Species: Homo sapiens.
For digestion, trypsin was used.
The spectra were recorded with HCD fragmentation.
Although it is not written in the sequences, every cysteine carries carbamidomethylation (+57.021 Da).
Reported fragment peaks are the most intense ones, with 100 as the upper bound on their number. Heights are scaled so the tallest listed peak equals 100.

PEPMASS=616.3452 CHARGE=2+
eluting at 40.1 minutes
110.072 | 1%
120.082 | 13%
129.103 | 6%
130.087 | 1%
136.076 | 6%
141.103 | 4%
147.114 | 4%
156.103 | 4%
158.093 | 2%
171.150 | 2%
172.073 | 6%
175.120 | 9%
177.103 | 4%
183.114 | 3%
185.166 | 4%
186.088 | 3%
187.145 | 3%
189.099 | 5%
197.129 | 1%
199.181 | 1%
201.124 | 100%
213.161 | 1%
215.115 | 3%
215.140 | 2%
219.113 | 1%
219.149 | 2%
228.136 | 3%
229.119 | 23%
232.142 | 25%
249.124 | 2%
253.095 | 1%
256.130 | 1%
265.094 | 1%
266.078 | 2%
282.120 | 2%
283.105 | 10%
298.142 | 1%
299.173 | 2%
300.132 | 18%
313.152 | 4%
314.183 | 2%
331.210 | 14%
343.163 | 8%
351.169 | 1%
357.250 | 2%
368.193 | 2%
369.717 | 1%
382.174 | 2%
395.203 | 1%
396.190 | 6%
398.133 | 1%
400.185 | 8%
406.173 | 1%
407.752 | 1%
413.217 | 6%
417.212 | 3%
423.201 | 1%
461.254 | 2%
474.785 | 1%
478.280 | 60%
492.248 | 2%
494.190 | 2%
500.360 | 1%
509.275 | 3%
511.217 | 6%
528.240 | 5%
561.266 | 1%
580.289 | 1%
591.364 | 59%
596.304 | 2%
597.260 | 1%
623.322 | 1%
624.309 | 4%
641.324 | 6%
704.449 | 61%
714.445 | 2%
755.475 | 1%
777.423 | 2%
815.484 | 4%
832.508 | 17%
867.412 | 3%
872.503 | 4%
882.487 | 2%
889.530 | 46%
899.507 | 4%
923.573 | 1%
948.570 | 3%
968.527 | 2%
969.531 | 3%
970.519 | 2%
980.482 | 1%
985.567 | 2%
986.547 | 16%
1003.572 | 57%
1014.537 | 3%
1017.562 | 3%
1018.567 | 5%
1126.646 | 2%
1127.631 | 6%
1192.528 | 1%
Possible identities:
#1 DINGQLIFVGR (prob. 99%)
Mods: none
Elemental formula: C55H90N16O16
Theoretical neutral mass: 1230.6721 Da
Mass error: +3.1 ppm
Explained intensity: 78%
Order not fixed by the main ion series: D1-I2
Peak assignments: 120.082: Imm-F; 158.093: y(1)-17; 172.073: int. NG; 175.120: y(1); 186.088: int. GQ; 201.124: a(2); 215.115: y(2)-17; 228.136: int. IN; 229.119: b(2); 232.142: y(2); 299.173: int. GQL; 300.132: int. NGQ; 314.183: y(3)-17; 331.210: y(3); 343.163: b(3); 382.174: b(4)-18; 400.185: b(4); 413.217: int. INGQ; 461.254: y(4)-17; 478.280: y(4); 511.217: b(5)-17; 528.240: b(5); 591.364: y(5); 623.322: b(6)-18; 641.324: b(6); 704.449: y(6); 815.484: y(7)-17; 832.508: y(7); 872.503: y(8)-17; 889.530: y(8); 986.547: y(9)-17; 1003.572: y(9)